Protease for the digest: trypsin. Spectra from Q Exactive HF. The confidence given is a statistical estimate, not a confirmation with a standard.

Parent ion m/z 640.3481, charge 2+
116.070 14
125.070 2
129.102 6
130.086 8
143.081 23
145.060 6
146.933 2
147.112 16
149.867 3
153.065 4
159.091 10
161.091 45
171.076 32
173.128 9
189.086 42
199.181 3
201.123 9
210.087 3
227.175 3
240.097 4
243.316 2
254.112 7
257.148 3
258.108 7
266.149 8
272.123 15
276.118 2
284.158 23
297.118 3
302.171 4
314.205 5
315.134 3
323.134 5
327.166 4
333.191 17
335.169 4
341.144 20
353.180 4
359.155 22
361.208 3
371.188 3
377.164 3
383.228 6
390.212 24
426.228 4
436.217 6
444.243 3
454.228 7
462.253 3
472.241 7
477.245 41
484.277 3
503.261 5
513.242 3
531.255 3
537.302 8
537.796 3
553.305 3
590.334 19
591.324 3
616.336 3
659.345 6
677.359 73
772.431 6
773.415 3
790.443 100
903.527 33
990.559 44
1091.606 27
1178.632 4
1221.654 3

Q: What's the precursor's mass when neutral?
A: From (m/z − 1.00728) × 2 we get 1278.682 Da.

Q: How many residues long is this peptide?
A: Number of residues: 12.

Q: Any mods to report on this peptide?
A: No.

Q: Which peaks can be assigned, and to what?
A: 147.112 (y1); 333.191 (y2); 390.212 (y3); 477.245 (y4); 590.334 (y5); 677.359 (y6); 790.443 (y7); 903.527 (y8); 990.559 (y9); 1091.606 (y10); 1178.632 (y11); 189.086 (b2); 377.164 (b4); 129.102 (y1-H2O); 130.086 (y1-NH3); 659.345 (y6-H2O); 772.431 (y7-H2O); 773.415 (y7-NH3); 537.302 (y10-H2O++); 537.796 (y10-NH3++); 171.076 (b2-H2O); 272.123 (b3-H2O); 359.155 (b4-H2O); 472.241 (b5-H2O); 161.091 (a2); 145.060 (int. SG); 173.128 (int. SI-CO); 199.181 (int. IL-CO); 201.123 (int. SI); 227.175 (int. IL); 258.108 (int. STS-H2O); 276.118 (int. STS); 284.158 (int. TSI-H2O); 302.171 (int. TSI); 314.205 (int. SIL); 159.091 (imm W)

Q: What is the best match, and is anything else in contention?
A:
  TSTSILSLSGWK, probability 0.99

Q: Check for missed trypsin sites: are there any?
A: No.